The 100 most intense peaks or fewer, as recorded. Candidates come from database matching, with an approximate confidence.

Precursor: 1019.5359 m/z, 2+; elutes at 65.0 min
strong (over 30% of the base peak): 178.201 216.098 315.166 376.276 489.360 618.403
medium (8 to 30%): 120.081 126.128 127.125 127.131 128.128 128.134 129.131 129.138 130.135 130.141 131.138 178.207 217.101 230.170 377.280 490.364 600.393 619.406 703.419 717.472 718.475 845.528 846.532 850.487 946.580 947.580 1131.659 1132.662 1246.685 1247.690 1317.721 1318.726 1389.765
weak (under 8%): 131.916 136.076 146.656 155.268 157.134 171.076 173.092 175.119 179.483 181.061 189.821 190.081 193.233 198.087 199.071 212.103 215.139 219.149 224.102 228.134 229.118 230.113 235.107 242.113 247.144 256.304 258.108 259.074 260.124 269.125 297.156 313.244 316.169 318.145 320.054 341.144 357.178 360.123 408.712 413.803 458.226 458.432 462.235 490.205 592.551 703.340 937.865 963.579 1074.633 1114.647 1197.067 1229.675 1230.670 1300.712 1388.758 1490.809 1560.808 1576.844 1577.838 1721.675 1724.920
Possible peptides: {"SQVFSTAADGQTQVEIK(tmt)": 0.99}
PTMs: a TMT 6/10/11-plex tag on K17
Molecular formula: C85[13C]4H145N22[15N]O31
Theoretical neutral mass: 2037.0581 Da
Precursor mass error: -0.4 ppm
Share of listed intensity explained: 72%
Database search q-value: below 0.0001
Protein: Stress-70 protein, mitochondrial (Hspa9, P38647)
Position in protein: 469-485
Taxon: Mus musculus
Neutral mass: 2037.057 Da
Annotated peaks:
376.276,y_1
489.360,y_2
618.403,y_3
717.472,y_4
845.528,y_5
946.580,y_6
1074.633,y_7
1131.659,y_8
1246.685,y_9
1317.721,y_10
1388.758,y_11
1576.844,y_13
216.098,b_2
315.166,b_3
462.235,b_4
600.393,y_3-H2O
198.087,b_2-H2O
199.071,b_2-NH3
297.156,b_3-H2O
703.340,b_7-H2O
173.092,internal TA
212.103,internal QT-H2O
219.149,internal VF-CO
228.134,internal QV
229.118,internal VE
230.113,internal QT
235.107,internal FS
242.113,internal STA-H2O
247.144,internal VF
258.108,internal AAD
260.124,internal STA
357.178,internal QVE
458.226,internal TQVE
120.081,imm. F
230.170,whole tag
126.128,reporter ion
127.125,reporter ion
127.131,reporter ion
128.128,reporter ion
128.134,reporter ion
129.131,reporter ion
129.138,reporter ion
130.135,reporter ion
130.141,reporter ion
131.138,reporter ion
217.101,b_2 M+1
316.169,b_3 M+1
377.280,y_1 M+1
490.364,y_2 M+1
619.406,y_3 M+1
718.475,y_4 M+1
846.532,y_5 M+1
947.580,y_6 M+1
1132.662,y_8 M+1
1247.690,y_9 M+1
1577.838,y_13 M+1

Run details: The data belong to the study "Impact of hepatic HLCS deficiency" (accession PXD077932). Sample origin: Mus musculus. The sample: run type: fraction series; material: liver; genotype: Hlcs floxed; time: 24 h fasted; tmt mix: eGFP-injected control and iCre-injected Hlcs liver knockout; fraction: 22. Digest: trypsin. Spectra from Orbitrap Fusion Lumos, fragmentation method HCD.